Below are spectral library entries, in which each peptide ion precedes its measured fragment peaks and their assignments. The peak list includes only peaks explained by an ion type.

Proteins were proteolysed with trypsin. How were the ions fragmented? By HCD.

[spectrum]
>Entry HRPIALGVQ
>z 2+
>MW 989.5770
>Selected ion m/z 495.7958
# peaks
86.095 44 immonium L/I, 130.048 29 y1-NH3+, 147.075 94 y1+, 277.142 17 b2-NH3+, 294.164 24 b2+, 373.226 58 b7++
422.765 19 b8++, 575.339 26 b5+, 688.425 24 b6+, 745.449 100 b7+, 844.512 55 b8+
How sure: 95%